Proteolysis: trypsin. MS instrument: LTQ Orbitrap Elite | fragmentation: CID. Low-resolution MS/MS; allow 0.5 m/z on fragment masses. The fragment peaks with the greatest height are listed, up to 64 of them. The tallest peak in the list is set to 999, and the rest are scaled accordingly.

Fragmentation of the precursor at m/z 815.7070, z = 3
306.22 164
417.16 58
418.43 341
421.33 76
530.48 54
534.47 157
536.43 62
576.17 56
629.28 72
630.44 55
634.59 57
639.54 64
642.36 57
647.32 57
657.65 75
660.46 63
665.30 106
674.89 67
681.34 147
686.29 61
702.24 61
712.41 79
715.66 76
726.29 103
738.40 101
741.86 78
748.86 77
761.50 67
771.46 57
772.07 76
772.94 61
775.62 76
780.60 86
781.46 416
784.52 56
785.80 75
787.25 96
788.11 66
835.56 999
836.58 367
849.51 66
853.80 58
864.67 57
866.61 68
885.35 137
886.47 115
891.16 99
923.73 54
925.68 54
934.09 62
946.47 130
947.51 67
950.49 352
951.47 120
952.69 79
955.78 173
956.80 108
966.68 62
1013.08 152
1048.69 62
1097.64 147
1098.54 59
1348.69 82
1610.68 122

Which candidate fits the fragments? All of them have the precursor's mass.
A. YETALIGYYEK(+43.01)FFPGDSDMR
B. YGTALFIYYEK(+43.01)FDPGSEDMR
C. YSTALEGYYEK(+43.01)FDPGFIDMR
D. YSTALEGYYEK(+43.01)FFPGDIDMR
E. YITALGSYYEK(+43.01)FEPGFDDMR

Best fit: C
Matching b and y ions: 9 for A, 3 for B, 22 for C, 17 for D and 8 for E.

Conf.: fairly confident, 90%
Explained peaks: 306.22 y2 | 418.43 y7^2+ | 421.33 y3 | 534.47 y4 | 536.43 b5 | 647.32 b6-H2O | 665.30 b6 | 674.89 b11^2+ | 681.34 y5 | 738.40 y6 | 772.07 y12-H2O^2+ | 835.56 y7 | 836.58 y7 isotope | 885.35 b8 | 891.16 y14^2+ | 946.47 y15-H2O^2+ | 950.49 y8 | 951.47 y8 isotope | 955.78 y15^2+ | 1013.08 b17^2+ | 1048.69 b9 | 1097.64 y9 | 1098.54 y9 isotope | 1348.69 b11 | 1610.68 b13